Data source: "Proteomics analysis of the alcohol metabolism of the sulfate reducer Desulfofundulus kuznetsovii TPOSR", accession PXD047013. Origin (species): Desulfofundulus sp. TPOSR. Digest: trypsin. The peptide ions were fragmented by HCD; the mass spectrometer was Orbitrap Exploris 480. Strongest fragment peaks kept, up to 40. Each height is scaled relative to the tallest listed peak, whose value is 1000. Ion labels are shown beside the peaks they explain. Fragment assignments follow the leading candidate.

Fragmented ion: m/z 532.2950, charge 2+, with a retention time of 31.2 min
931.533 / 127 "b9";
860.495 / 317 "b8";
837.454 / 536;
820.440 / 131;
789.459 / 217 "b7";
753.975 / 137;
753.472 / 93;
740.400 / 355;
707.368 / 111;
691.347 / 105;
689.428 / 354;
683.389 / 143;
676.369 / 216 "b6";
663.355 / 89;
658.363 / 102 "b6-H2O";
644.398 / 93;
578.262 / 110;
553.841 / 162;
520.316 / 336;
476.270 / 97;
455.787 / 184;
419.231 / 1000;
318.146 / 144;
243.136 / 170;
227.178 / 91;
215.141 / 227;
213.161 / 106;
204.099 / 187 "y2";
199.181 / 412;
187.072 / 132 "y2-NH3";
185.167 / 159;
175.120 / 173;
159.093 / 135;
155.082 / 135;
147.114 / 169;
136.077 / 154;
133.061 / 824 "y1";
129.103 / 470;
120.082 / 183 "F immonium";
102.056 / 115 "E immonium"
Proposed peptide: KGFLETLAAN
Match confidence: 85%
Mods: none; Calculated mass: 1062.5710 Da; Precursor mass error: +4.2 ppm; Explained intensity: 27%; Backbone bonds with an ion: 4 of 9; Neutral mass: 1062.575 Da; Cleavage: one end was not made by the enzyme; Residues whose order the peaks leave open: K1-T6